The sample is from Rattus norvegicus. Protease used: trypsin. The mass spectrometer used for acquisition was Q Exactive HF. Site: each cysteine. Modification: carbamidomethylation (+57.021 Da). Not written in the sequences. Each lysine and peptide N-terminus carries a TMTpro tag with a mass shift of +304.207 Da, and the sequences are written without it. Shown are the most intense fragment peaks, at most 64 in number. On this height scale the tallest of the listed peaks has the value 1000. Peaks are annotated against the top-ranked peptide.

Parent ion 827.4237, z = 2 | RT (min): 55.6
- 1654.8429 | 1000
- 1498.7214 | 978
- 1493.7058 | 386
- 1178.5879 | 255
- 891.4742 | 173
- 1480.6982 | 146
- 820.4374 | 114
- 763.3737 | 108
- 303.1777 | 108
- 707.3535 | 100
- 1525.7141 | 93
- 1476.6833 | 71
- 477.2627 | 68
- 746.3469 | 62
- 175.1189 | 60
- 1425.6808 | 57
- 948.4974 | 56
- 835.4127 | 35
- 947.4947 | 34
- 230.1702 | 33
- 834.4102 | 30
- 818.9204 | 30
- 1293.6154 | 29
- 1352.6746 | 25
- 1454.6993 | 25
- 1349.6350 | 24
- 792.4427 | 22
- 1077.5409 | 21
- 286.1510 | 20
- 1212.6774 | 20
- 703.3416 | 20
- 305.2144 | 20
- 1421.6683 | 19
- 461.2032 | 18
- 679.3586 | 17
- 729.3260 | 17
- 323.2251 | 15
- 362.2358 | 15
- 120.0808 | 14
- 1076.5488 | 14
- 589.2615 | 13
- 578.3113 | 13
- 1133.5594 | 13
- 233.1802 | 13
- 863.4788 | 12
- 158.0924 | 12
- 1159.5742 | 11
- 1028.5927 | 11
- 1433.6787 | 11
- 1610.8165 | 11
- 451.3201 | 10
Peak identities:
| m/z | ion |
|---|---|
| 120.0808 | imm(F) |
| 158.0924 | y1-NH3 |
| 175.1189 | y1 |
| 286.1510 | y2-NH3 |
| 303.1777 | y2 |
| 305.2144 | tag ion |
| 362.2358 | b1 |
| 461.2032 | internal PSFE |
| 477.2627 | b2 |
| 578.3113 | b3 |
| 589.2615 | internal PSFEQ |
| 679.3586 | a4 |
| 707.3535 | b4 |
| 746.3469 | y6-NH3 |
| 763.3737 | y6 |
| 792.4427 | a5 |
| 820.4374 | b5 |
| 834.4102 | y7 |
| 863.4788 | a6 |
| 891.4742 | b6 |
| 947.4947 | y8 |
| 1159.5742 | y10-H2O |
Shortlist:
1) GDTELAPSFEQR (99%)
Calculated monoisotopic mass: 1652.8331 Da | Mass error: -0.1 ppm | Intensity explained: 23% | Residues the ladder does not order: P7-E10